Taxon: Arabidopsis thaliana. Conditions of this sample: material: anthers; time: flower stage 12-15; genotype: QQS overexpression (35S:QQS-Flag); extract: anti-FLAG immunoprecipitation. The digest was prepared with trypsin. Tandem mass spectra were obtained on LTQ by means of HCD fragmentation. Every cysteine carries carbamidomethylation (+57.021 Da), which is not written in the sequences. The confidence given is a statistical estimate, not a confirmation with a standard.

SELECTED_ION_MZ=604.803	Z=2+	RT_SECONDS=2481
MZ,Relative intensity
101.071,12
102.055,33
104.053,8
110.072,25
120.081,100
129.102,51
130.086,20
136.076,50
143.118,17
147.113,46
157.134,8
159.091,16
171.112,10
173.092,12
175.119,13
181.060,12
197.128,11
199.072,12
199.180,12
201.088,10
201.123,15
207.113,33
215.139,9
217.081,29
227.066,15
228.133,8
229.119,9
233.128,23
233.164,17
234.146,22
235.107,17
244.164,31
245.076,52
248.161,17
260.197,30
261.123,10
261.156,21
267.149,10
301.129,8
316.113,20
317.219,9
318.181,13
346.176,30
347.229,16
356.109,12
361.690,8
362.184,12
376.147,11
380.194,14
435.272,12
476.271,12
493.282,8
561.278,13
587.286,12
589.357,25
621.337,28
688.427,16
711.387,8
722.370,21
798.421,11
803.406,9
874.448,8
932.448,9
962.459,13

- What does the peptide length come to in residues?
  Residues: 10.

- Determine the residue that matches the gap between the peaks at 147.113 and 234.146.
  The separation is 87.033, consistent with serine (S) at residue mass 87.032.

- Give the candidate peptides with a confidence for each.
  EDEFVLELSK (almost certain)

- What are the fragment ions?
  - 147.113: y1
- 234.146: y2
- 347.229: y3
- 476.271: y4
- 589.357: y5
- 688.427: y6
- 245.076: b2
- 129.102: y1-H2O
- 130.086: y1-NH3
- 227.066: b2-H2O
- 356.109: b3-H2O
- 102.055: a1
- 217.081: a2
- 120.081: Imm-F
Probably co-isolated: ELHLQPYEEINWNK [z=3] - y2 261.156, b3 380.194, y4 561.278, b5 621.337, y6 803.406, y7 932.448